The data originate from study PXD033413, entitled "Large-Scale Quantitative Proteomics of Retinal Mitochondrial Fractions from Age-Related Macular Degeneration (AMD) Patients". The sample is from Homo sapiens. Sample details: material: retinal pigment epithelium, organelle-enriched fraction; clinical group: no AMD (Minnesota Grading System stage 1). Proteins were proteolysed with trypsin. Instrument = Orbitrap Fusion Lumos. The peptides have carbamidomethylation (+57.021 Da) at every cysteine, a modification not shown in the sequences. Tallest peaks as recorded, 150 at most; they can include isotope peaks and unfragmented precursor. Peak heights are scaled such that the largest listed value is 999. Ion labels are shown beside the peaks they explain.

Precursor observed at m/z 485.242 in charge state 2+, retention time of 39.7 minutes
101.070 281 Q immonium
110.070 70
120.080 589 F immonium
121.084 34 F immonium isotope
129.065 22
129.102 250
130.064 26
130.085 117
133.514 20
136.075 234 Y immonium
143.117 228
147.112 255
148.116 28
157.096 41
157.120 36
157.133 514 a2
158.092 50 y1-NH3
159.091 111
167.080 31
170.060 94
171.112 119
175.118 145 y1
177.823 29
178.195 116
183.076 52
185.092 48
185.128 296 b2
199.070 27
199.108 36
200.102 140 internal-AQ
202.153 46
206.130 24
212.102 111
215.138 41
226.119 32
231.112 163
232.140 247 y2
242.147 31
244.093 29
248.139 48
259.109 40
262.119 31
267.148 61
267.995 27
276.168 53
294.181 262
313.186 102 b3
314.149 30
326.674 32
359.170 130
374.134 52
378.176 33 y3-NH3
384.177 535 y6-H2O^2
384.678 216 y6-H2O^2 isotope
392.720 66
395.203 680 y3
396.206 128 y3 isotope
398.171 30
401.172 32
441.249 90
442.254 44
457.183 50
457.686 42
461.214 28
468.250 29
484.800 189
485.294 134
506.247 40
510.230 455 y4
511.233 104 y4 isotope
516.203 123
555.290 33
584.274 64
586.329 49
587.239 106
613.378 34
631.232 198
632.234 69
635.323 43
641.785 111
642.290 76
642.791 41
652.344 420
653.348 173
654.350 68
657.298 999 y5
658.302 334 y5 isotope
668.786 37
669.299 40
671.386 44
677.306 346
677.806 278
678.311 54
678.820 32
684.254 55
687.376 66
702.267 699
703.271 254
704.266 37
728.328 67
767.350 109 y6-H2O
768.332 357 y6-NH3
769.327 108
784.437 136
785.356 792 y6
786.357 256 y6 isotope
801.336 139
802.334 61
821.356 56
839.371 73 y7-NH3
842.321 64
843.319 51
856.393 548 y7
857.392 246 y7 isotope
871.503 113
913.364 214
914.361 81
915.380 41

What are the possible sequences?
* LAQFDYGR (confidence 99%)

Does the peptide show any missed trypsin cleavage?
It has none.